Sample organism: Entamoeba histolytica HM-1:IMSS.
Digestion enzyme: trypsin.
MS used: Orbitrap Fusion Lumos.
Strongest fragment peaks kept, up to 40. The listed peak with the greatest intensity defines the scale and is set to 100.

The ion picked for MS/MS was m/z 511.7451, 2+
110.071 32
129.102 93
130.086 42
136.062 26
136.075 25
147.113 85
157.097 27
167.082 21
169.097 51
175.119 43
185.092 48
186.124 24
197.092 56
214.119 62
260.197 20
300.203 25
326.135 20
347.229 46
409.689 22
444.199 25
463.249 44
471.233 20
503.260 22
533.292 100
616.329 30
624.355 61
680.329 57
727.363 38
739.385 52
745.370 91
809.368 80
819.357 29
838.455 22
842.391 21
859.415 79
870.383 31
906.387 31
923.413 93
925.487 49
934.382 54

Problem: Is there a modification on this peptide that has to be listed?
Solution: Yes, the peptide bears oxidation on M4.

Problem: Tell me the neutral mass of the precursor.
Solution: The calculation (m/z − 1.00728) × 2 returns 1021.476 Da.

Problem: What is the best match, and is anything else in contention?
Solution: VNEM(+15.99)GESLK
Match probability: 0.99

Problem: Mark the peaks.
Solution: 533.292 y5, 129.102 y1-H2O, 923.413 y8, 745.370 y7-CH4SO, 147.113 y1, 809.368 y7, 859.415 y8-CH4SO, 214.119 b2, 680.329 y6, 197.092 b2-NH3, 347.229 y3, 130.086 y1-NH3, 906.387 y8-NH3, 616.329 y6-CH4SO, 186.124 a2, 260.197 y2, 326.135 b3-NH3

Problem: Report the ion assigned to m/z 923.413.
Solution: Assignment for m/z 923.413: y8, i.e. the last 8 residues (NEMGESLK), charge 1+.

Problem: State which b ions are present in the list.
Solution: b2.